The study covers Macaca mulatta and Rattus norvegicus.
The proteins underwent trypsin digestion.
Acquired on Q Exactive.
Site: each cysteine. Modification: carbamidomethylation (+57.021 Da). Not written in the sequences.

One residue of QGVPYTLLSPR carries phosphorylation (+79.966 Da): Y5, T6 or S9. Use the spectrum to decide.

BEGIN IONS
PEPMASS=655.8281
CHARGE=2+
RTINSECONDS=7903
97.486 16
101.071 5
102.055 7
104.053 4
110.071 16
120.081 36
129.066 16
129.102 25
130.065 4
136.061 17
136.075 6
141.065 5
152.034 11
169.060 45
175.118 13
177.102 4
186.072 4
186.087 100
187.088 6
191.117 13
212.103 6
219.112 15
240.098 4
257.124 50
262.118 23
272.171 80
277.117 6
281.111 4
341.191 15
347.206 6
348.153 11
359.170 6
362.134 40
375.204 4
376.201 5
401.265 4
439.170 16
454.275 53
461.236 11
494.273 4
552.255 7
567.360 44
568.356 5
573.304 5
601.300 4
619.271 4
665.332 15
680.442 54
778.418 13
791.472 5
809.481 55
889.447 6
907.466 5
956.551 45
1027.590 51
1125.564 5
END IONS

The modification sits at S9, so the peptide is QGVPYTLLS(ph)PR. Checked against y3 at 439.170, y4 at 552.255 and y5 at 665.332: S9 fits, no fit for T6. Take y3 at 439.170, y4 at 552.255 and y5 at 665.332: this evidence fits S9 and not Y5.

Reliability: secure
Assignments: y1 = 175.118, y2 = 272.171, y3 = 439.170, y4 = 552.255, y5 = 665.332, y9 = 1125.564, b2 = 186.087, y3-H3PO4 = 341.191, y4-H3PO4 = 454.275, y5-H3PO4 = 567.360, y9-H3PO4 = 1027.590, b2-NH3 = 169.060, a1 = 101.071, int. VPYT = 461.236, imm. Y = 136.075, b2 M+1 = 187.088